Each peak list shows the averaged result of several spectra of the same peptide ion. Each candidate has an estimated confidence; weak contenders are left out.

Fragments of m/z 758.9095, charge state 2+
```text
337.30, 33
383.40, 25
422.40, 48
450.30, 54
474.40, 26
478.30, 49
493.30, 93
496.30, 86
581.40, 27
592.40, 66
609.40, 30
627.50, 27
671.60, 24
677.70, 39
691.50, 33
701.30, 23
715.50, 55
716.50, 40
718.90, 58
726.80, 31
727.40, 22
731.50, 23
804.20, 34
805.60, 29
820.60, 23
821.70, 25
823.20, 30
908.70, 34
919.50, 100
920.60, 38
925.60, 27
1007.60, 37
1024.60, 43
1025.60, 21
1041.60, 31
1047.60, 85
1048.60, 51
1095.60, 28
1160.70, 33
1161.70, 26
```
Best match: LNELQNNVVAFQK
Conf.: 99%
Calculated mass: 1515.8045 Da
Intensity explained: 45%
Backbone bonds with an ion: 8 of 12
Protein: GRIP and coiled-coil domain-containing protein C27D7.02c (SPAC27D7.02c, O42657)
Protein's organism: Schizosaccharomyces pombe
Residues whose order the peaks leave open: L1-E3, F11-K13
Labelled peaks: 422.40 (y3 +FQK), 493.30 (y4 +A), 592.40 (y5 +V), 691.50 (y6 +V), 805.60 (y7 +N), 919.50 (y8 +N), 1047.60 (y9 +Q), 1160.70 (y10 +L), 925.60 (b8), 1024.60 (b9 +V), 1095.60 (b10 +A), 920.60 (y8+i), 1025.60 (b9+i), 1048.60 (y9+i), 1161.70 (y10+i)

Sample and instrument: Sample from Schizosaccharomyces pombe. Ions fragmented via CID. MS2 resolution: low (0.5 m/z tolerance).